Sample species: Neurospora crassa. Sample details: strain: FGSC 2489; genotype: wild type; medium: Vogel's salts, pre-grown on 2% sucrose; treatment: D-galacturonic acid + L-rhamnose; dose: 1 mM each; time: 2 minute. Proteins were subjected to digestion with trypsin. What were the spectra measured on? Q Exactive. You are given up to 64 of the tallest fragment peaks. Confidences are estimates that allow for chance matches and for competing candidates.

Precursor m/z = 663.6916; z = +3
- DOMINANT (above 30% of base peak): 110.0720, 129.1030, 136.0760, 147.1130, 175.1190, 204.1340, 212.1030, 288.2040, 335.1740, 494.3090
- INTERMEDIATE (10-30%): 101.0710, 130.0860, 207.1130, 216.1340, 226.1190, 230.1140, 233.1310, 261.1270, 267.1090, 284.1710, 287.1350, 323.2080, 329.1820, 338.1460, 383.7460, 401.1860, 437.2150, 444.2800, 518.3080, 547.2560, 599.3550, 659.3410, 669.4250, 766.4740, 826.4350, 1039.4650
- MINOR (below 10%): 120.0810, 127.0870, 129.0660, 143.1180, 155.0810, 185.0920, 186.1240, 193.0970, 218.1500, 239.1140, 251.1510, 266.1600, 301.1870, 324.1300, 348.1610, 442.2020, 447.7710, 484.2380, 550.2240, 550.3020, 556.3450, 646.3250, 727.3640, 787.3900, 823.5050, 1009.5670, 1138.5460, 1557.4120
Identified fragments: 129.1030 (y1-H2O); 147.1130 (y1); 444.2800 (y4); 130.0860 (y1-NH3); 766.4740 (y7); 226.1190 (b3); 669.4250 (y6); 383.7460 (y7++); 101.0710 (a2); 823.5050 (y8); 447.7710 (y9++); 1009.5670 (y10); 129.0660 (b2)
Proposed peptide: AGPSKPAEELDAGPPKPTVK
Probability correct: 0.90
Share of listed intensity explained: 25% | Cleavages seen: 9 of 19 | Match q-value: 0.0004 | Protein match: DEAD/DEAH box helicase (NCU01143, F5HH60) | Species: Neurospora crassa | Precursor neutral mass: 1988.053 Da | Order not fixed by the main ion series: A1-G2, S4-L10, P15-K16, P17-V19